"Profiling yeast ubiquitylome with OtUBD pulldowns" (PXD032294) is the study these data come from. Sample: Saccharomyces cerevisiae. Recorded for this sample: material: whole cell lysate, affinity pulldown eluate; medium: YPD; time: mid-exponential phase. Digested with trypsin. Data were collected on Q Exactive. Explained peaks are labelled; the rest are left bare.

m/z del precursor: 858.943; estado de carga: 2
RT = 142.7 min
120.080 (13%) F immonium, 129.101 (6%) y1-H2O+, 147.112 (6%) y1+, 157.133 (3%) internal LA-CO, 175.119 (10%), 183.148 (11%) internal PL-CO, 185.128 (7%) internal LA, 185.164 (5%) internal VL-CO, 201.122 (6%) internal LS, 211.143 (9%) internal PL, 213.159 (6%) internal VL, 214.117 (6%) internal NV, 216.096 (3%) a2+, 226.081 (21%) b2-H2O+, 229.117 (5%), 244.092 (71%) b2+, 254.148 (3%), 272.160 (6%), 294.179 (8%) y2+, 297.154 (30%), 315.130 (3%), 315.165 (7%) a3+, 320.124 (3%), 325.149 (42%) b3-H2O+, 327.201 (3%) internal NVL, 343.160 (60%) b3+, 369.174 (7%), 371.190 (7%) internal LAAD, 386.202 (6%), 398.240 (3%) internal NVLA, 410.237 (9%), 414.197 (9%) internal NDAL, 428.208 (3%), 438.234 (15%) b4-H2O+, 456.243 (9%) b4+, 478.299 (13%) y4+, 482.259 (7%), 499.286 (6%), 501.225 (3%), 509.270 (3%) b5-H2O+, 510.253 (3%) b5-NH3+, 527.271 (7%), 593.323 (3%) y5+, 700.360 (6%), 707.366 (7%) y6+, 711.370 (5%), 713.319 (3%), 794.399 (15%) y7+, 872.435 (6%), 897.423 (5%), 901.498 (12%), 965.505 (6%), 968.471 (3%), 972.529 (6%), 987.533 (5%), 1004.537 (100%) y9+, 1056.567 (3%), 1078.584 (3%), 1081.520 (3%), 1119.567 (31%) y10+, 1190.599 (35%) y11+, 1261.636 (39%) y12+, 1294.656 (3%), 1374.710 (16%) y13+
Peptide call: ENVLAADPLSNDALFK
Chance of being right: 0.99
Chemical formula: C76H121N19O26
Theoretical neutral mass: 1715.8730 Da
Matched intensity: 78%
Cleavages seen: 12 of 15
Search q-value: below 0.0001
Source protein: Ribosome biogenesis protein BRX1 (BRX1, Q08235)
Position in protein: 276-291
Species: Saccharomyces cerevisiae
Neutral mass: 1715.871 Da
Residues the ladder does not order: E1-N2, P8-L9, A13-L14